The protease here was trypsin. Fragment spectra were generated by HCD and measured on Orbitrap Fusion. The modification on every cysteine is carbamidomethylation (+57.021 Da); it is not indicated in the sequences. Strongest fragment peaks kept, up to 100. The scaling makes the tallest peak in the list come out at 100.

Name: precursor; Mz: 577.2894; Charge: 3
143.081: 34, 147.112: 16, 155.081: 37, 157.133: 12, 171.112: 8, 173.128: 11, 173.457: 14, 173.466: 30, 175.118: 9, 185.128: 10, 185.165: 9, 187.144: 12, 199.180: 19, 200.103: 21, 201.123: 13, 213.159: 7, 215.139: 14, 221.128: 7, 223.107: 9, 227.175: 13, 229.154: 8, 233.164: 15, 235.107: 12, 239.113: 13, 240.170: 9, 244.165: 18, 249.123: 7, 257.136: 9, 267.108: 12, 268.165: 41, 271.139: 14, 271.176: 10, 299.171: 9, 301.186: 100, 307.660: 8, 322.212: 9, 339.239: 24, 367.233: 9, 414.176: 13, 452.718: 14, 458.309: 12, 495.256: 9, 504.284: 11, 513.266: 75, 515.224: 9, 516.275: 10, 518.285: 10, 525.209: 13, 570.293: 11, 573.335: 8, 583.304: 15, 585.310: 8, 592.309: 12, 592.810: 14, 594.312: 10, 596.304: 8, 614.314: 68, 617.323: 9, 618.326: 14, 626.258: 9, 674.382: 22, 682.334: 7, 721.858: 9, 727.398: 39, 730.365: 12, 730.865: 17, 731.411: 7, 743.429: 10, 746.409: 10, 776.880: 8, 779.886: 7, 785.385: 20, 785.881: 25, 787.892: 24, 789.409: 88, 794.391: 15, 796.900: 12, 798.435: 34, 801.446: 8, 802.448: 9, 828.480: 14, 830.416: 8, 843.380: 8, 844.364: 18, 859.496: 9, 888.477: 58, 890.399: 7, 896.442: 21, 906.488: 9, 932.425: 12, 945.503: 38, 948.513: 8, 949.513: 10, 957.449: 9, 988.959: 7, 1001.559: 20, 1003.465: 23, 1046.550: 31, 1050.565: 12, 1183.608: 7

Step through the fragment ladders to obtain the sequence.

The 3+ precursor at m/z 577.2894 corresponds to a neutral mass of 1728.846 Da.

Series: y; read from: C-terminus; start: water plus a proton (19.018):
y1 147.112: +128.094 = K
y2 244.165: +97.053 = P
y3 301.186: +57.021 = G
y5 513.266: +212.080 = a gap that may be D + P (this step gives no order)
y6 614.314: +101.048 = T
y7 727.398: +113.084 = L/I
y8 798.435: +71.037 = A
y9 945.503: +147.068 = F
y10 1046.550: +101.047 = T
y11 1183.608: +137.058 = H
From the last y ion to the whole peptide (MH+): 546.25 = an unread stretch

b ladder as read from the N-terminus, with a proton (1.007) as the base:
b2 143.081: +142.074 = tentatively A + A
b3 271.139: +128.058 = Q
b ion 932.425: +661.286 = an unread stretch
b ion 1003.465: +71.040 = A

From b 271.139, y 1183.608 and the neutral mass: 276.11 = a gap that may be E + F (this step gives no order)

These steps get as far as {142.074}Q{276.11}HTFALT{212.080}GPK, leaving the gaps open. L = Leu or Ile.

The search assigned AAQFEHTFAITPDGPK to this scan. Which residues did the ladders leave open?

The gap of 142.074 is AA, calculated 142.074.
The gap of 276.11 is FE, calculated 276.111.
The gap of 212.080 is PD, calculated 212.080.
The whole peptide comes to 1728.847 Da, against 1728.846 measured.

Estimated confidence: firm
Assigned peaks:
  301.186 y3
  513.266 y5
  614.314 y6
  727.398 y7
  945.503 y9
  143.081 b2
  798.435 y8
  1046.550 y10
  785.881 y14-NH3^2
  1003.465 b9
  785.385 y14-H2O^2
  244.165 y2
  730.865 y13^2 M+1
  147.112 y1
  794.391 y14^2
  583.304 y11-H2O^2
  271.139 b3
  592.810 y11^2 M+1
  414.176 internal FEH
  932.425 b8
  592.309 y11^2
  730.365 y13^2
  515.224 internal FEHT
  257.136 y5^2
  495.256 y5-H2O
  596.304 y6-H2O
  307.660 y6^2
  1183.608 y11